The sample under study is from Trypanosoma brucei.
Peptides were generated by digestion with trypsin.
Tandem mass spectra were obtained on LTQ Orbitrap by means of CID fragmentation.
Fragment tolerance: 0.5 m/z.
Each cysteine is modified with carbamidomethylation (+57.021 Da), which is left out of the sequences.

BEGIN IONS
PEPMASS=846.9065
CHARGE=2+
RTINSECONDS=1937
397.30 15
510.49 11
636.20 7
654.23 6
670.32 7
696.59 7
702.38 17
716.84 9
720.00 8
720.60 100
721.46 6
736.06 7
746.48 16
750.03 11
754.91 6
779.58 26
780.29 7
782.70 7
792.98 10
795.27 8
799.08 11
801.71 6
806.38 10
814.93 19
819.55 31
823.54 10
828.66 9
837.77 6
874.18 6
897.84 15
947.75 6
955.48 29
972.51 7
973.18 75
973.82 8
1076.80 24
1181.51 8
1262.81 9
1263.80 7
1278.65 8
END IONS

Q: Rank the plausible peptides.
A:
1. DADEGEEQVPILSYK [very high, 99%]

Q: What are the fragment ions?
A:
mz,ion
397.30,y3
510.49,y4
720.60,y6
819.55,y7
947.75,y8
1076.80,y9
1262.81,y11
696.59,y12++
746.48,b7
973.18,b9
801.71,y7-H2O
955.48,b9-H2O
1278.65,b12-H2O
721.46,y6 iso1
1263.80,y11 iso1

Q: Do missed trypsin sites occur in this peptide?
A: It has none.

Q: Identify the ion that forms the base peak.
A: The ion observed at m/z 720.60 is y6. It represents the last 6 residues (PILSYK), charge 1+.

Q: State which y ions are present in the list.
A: y3, y4, y6, y7, y8, y9, y11 and y12.

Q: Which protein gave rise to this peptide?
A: Cyclophilin type peptidyl-prolyl cis-trans isomerase, putative (Tb09.160.2070, Q38FI6), residues 184 to 198.